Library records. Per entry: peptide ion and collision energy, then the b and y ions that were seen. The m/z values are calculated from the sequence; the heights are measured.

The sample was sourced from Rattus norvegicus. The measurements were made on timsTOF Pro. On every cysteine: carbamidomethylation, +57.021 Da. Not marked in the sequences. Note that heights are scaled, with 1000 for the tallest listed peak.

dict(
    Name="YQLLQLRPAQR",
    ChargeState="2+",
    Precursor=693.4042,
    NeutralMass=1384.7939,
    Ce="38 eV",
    msms=[(292.129, 395, "b2"), (405.213, 1000, "b3"), (471.267, 907, "y4"), (518.297, 616, "b4"), (740.453, 105, "y6"), (759.440, 291, "b6"), (868.511, 686, "y7"), (915.541, 442, "b7"), (1211.690, 523, "b10")]
)

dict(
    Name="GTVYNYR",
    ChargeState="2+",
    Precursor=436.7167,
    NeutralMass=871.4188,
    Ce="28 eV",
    msms=[(258.145, 271, "b3"), (338.182, 188, "y2"), (421.208, 396, "b4"), (452.225, 684, "y3"), (615.289, 1000, "y4"), (714.357, 927, "y5"), (815.405, 69, "y6")]
)

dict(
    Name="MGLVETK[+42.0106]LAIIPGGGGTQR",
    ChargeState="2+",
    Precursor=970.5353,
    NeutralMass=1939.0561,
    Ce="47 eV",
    msms=[(302.153, 251, "b3"), (401.222, 206, "b4"), (461.247, 258, "y4"), (518.268, 312, "y5"), (530.264, 200, "b5"), (575.290, 130, "y6"), (631.312, 185, "b6"), (632.311, 361, "y7"), (729.364, 1000, "y8"), (801.417, 164, "b7"), (842.448, 294, "y9"), (914.502, 170, "b8"), (955.532, 258, "y10"), (985.539, 388, "b9"), (1026.569, 239, "y11"), (1098.623, 197, "b10"), (1139.653, 167, "y12"), (1211.707, 148, "b11"), (1309.759, 467, "y13"), (1410.806, 164, "y14"), (1539.849, 67, "y15")]
)

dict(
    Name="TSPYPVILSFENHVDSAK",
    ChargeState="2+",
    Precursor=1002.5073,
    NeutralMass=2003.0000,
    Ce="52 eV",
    msms=[(286.140, 153, "b3"), (420.209, 162, "y4"), (449.203, 658, "b4"), (546.256, 432, "b5"), (645.324, 496, "b6"), (656.336, 514, "y6"), (758.408, 648, "b7"), (770.379, 739, "y7"), (871.492, 342, "b8"), (899.422, 567, "y8"), (958.524, 712, "b9"), (1046.490, 162, "y9"), (1133.522, 469, "y10"), (1246.606, 1000, "y11"), (1359.690, 324, "y12"), (1555.812, 99, "y14")]
)

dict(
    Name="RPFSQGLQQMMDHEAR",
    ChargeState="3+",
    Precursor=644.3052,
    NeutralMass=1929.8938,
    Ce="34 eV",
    msms=[(246.156, 309, "y2"), (337.174, 396, "b6++"), (375.199, 638, "y3"), (401.230, 450, "b3"), (445.186, 731, "y7++"), (457.746, 624, "b8++"), (488.262, 503, "b4"), (512.258, 530, "y4"), (521.775, 362, "b9++"), (573.245, 758, "y9++"), (616.320, 725, "b5"), (627.284, 1000, "y5"), (658.298, 356, "y11++"), (673.342, 738, "b6"), (710.329, 671, "b12++"), (722.327, 443, "y12++"), (758.325, 893, "y6"), (765.843, 718, "y13++"), (778.858, 403, "b13++"), (786.426, 550, "b7"), (843.380, 409, "b14++"), (887.904, 383, "y15++"), (889.365, 362, "y7"), (914.484, 477, "b8"), (1017.424, 456, "y8"), (1042.543, 309, "b9"), (1145.483, 356, "y9"), (1173.583, 121, "b10")]
)

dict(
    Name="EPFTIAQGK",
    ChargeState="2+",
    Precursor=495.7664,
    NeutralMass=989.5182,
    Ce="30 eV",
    msms=[(204.134, 439, "y2"), (332.193, 509, "y3"), (403.230, 682, "y4"), (516.314, 688, "y5"), (617.362, 769, "y6"), (764.430, 1000, "y7"), (861.483, 237, "y8")]
)